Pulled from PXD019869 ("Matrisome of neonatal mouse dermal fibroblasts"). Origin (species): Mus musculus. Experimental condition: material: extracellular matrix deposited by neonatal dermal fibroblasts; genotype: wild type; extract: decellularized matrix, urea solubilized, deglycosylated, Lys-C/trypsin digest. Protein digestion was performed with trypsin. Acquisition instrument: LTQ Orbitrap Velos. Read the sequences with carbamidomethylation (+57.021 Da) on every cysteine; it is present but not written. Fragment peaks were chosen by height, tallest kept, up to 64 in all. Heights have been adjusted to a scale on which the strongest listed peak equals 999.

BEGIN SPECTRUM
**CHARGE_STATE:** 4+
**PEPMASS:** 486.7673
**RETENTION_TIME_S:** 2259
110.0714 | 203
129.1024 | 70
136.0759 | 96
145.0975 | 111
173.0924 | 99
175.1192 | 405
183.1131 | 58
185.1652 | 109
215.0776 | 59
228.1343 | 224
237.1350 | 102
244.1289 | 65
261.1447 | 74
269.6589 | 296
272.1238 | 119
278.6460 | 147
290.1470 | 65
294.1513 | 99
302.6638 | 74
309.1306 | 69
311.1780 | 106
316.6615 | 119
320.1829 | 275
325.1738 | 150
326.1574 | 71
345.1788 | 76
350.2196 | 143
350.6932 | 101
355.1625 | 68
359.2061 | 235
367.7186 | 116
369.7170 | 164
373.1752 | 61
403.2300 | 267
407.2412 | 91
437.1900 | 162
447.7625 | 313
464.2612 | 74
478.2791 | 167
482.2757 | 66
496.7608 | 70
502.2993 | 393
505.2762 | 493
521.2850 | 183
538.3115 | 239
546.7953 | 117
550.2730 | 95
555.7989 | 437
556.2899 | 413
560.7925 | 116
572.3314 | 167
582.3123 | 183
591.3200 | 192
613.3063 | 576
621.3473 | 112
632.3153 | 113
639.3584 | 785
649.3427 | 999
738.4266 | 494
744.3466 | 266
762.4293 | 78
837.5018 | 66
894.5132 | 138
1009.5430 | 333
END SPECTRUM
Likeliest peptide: VIHGNQIATN[Deamidated]GVVHVIDR picked at isotope +1, probability 90%
Modified residues: deamidation on N10; Formula: C84H139N27O26; Calculated mass: 1942.0385 Da; Matched intensity: 68%; Precursor neutral mass: 1943.040 Da (M+1 peak); Residues whose order the peaks leave open: V1-H3
Peak labels:
H immonium: 110.0714
int(AT-CO): 145.0975
int(AT): 173.0924
y1: 175.1192
a2: 185.1652
int(VH): 237.1350
b5 2+: 261.1447
int(N[Deamidated]GV): 272.1238
y2: 290.1470
int(HGN): 309.1306
y5-H2O 2+: 311.1780
b6-NH3 2+: 316.6615
y5 2+: 320.1829
b6 2+: 325.1738
b3: 350.2196
y6 2+: 369.7170
int(TN[Deamidated]GV): 373.1752
y3: 403.2300
b4: 407.2412
int(HGNQ): 437.1900
y8 2+: 447.7625
y9-NH3 2+: 496.7608
y4: 502.2993
y9 2+: 505.2762
b5: 521.2850
y10-H2O 2+: 546.7953
y10 2+: 555.7989
y11-H2O 2+: 582.3123
y11 2+: 591.3200
y5-H2O: 621.3473
b6-NH3: 632.3153
y5: 639.3584
b6: 649.3427
y6: 738.4266
b7: 762.4293
y7: 837.5018
y8: 894.5132
y9: 1009.5430